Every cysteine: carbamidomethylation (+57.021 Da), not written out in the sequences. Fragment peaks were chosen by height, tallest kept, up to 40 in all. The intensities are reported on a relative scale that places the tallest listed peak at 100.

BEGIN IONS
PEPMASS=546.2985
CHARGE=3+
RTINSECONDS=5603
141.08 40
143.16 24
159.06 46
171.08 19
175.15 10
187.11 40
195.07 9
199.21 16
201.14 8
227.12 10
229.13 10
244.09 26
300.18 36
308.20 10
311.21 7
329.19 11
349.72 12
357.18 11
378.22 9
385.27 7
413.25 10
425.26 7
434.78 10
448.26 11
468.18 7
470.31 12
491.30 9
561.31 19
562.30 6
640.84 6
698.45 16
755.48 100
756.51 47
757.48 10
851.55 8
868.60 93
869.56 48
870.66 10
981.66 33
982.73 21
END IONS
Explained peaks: y1 (175.15), y3 (448.26), y4 (561.31), y5 (698.45), y5^2 (349.72), y6 (755.48), y6^2 (378.22), y7 (868.60), y7^2 (434.78), y8 (981.66), y8^2 (491.30), y11^2 (640.84), b2 (187.11), b3 (244.09), b4 (357.18), b8^2 (385.27), b10^2 (470.31), y7-17 (851.55), b3-17 (227.12), a2 (159.06), y4 M+1 (562.30), y6 M+1 (756.51), y7 M+1 (869.56), y8 M+1 (982.73)
Possible peptides:
1) GEGLADLIIGHLCIR (0.99)
Calculated mass: 1635.8767 Da | Bond coverage: 10 of 14 | Neutral mass: 1635.874 Da | Cleavage: one end was not made by the enzyme

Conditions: Protease for the digest: trypsin. Fragmentation | HCD. The fragment scans are low resolution (about ±0.5 m/z).